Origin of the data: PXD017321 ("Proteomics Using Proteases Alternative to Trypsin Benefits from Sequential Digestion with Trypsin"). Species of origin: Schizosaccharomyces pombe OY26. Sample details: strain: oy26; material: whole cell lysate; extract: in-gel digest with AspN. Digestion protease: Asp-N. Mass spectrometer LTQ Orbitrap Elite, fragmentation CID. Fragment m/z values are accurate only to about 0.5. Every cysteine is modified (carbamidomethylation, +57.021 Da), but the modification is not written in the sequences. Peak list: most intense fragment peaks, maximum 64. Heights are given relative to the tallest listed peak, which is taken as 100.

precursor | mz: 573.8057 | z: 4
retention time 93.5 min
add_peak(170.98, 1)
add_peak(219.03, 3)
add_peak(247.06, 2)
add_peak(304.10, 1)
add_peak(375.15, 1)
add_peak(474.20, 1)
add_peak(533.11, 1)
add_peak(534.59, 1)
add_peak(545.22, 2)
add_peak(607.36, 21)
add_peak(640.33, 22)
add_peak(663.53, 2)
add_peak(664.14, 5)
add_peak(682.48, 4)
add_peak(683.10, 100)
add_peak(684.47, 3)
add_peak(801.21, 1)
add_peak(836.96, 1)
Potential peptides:
- DMGAVFAEINKGEGITSGLRKV	90%
PTMs: none; Formula: C99H166N28O32S; Theoretical neutral mass: 2291.1944 Da; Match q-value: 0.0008; From protein: Adenylyl cyclase-associated protein (cap1, P36621); Residues: 333-354; Taxon: Schizosaccharomyces pombe; Measured neutral mass: 2291.194 Da; Residues whose order the peaks leave open: D1-A4, F6-V22
Fragment ions: y17^3 (607.36); y18^3 (640.33); a2 (219.03); y20^3 or b20^3 (683.10)